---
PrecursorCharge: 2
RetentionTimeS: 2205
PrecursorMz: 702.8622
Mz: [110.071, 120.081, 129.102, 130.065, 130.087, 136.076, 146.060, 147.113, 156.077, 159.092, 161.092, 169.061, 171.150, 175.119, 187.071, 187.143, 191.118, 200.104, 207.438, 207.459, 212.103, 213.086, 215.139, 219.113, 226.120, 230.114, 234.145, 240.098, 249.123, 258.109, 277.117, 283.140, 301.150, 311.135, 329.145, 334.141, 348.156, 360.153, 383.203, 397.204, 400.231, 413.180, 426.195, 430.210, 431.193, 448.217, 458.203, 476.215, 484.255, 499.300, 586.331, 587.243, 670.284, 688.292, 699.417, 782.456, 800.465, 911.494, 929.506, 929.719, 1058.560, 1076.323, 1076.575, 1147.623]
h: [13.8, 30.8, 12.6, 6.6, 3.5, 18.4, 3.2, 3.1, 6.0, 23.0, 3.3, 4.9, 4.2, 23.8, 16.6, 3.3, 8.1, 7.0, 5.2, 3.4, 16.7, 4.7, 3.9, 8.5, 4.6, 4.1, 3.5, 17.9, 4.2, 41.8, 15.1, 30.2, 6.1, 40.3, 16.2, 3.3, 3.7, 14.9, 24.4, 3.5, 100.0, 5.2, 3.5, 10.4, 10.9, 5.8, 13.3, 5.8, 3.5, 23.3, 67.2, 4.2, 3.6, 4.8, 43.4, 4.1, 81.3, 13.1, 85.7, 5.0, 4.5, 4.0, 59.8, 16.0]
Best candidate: EGAAFETLSVPQR (prob. 0.99)
Modified residues: none | Formula: C61H97N17O21 | Mass error: +3.8 ppm | Bond coverage: 10 of 12 | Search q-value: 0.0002 | Neutral mass: 1403.710 Da | Order not shown by the fragments: E1-G2, P11-Q12
Labelled peaks:
120.08,imm. F
169.06,b2-H2O+
175.12,y1+
187.07,b2+
187.14,TL-CO internal
191.12,AF-CO internal
200.10,GAA internal
215.14,TL internal
219.11,AF internal
226.12,PQ internal
230.11,a3+
240.10,b3-H2O+
249.12,FE-CO internal
258.11,b3+
277.12,FE internal
301.15,a4+
311.14,b4-H2O+
329.15,b4+
348.16,AFE internal
383.20,y3-NH3+
400.23,y3+
448.22,a5+
458.20,b5-H2O+
476.22,b5+
499.30,y4+
586.33,y5+
587.24,b6-H2O+
688.29,b7-H2O+
699.42,y6+
782.46,y7-H2O+
800.47,y7+
911.49,y8-H2O+
929.51,y8+
1058.56,y9-H2O+
1076.58,y9+

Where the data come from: The digesting enzyme was trypsin. Mass spectrometer: Q Exactive. Fragmentation method: HCD.